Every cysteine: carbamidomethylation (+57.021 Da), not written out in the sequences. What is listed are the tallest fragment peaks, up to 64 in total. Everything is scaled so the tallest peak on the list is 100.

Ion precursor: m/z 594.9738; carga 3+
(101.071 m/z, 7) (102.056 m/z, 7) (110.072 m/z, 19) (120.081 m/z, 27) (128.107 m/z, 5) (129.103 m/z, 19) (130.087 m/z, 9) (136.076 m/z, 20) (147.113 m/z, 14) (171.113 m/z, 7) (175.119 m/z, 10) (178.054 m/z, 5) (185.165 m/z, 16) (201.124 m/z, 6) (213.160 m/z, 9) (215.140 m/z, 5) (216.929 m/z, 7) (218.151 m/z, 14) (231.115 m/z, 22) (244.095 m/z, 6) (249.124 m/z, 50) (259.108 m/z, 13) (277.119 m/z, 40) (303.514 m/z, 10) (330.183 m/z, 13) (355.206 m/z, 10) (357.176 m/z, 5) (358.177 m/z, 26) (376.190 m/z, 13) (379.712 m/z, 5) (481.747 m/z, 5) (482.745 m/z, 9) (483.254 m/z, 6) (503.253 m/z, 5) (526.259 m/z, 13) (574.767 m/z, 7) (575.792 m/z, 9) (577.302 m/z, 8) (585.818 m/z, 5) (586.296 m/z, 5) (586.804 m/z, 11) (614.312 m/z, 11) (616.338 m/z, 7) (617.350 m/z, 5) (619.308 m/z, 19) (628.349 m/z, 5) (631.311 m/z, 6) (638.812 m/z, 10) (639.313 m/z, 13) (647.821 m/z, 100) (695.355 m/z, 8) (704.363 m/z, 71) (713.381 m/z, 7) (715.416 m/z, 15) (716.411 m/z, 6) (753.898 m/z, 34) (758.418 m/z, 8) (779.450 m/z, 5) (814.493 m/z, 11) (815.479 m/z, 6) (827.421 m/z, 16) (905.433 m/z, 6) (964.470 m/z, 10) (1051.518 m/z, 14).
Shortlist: {"EFVLGSVSHNVMQHAK": "99%"}
Mods: none
Chemical formula: C78H123N23O23S
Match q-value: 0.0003
Protein: Universal stress protein (KB449_12130, A0ABT6TG41)
Fragment annotation: {"101.071": "imm. Q", "102.056": "a1", "110.072": "imm. H", "120.081": "imm. F", "129.103": "y1-H2O", "130.087": "y1-NH3", "147.113": "y1", "171.113": "internal LG", "185.165": "internal VL-CO", "201.124": "y2-NH3", "213.160": "internal VL", "218.151": "y2", "231.115": "internal VM", "249.124": "a2", "259.108": "b2-H2O", "277.119": "b2", "355.206": "y3", "358.177": "b3-H2O", "376.190": "b3", "482.745": "y8²⁺", "526.259": "y9²⁺", "575.792": "y10²⁺", "614.312": "y5", "619.308": "y11²⁺", "638.812": "y12-H2O²⁺", "639.313": "y12-NH3²⁺", "647.821": "y12²⁺", "695.355": "y13-H2O²⁺", "704.363": "y13²⁺", "713.381": "y6", "753.898": "y14²⁺", "827.421": "y7", "964.470": "y8", "1051.518": "y9"}

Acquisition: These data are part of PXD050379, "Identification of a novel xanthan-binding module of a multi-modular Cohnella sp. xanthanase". Taxonomy: Cohnella sp. Recorded for this sample: strain: 56 VKM B-36720; genome: JAZDQE000000000; material: culture supernatant (secretome); extract: in-gel tryptic digest. Protein cleavage by trypsin. Instrument: Q Exactive HF (fragmentation by HCD).